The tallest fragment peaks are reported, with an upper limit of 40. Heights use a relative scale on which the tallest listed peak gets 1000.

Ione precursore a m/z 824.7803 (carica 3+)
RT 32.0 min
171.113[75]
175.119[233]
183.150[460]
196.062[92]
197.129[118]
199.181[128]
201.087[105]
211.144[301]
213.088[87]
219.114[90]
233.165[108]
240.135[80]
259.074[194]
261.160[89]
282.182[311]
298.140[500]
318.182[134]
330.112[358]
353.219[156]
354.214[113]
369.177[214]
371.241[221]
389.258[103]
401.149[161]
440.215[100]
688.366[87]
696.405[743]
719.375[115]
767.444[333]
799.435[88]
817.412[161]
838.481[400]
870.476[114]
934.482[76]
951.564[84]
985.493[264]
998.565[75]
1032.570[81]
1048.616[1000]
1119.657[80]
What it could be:
1. FLGVAAEEPAPAEAAPLAAPVEPVR, probability 99%
PTMs: none | Chemical formula: C113H178N28O34 | Calculated mass: 2471.3060 Da | Precursor error: +5.3 ppm | Matched intensity: 79% | Backbone bonds with an ion: 13 of 24 | Protein's organism: Nitrospira moscoviensis | Observed mass: 2471.319 Da | Order not fixed by the main ion series: F1-L2, V4-E7, P9-A10, P11-A14, P20-E22, P23-V24
Labelled peaks:
175.119,y1
371.241,y3
696.405,y6
767.444,y7
838.481,y8
951.564,y9
1048.616,y10
1119.657,y11
261.160,b2
318.182,b3
688.366,b7
817.412,b8
985.493,b10
354.214,y3-NH3
233.165,a2
171.113,int LG
183.150,int PL-CO
197.129,int PV
201.087,int AE
211.144,int PL
240.135,int APA
282.182,int APL
298.140,int EPA
353.219,int AAPL
369.177,int APAE
440.215,int PAEAA

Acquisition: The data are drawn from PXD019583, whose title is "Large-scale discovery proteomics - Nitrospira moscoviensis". The sample was obtained from Nitrospira moscoviensis. Conditions of this sample: strain: M-1; genome: NZ_CP011801.1; material: cells; medium: NOB mineral salts medium with nitrite; setting: membrane bioreactor, steady state; extract: membrane protein fraction (DDM solubilised). Enzyme: trypsin. For these measurements the instrument was Q Exactive.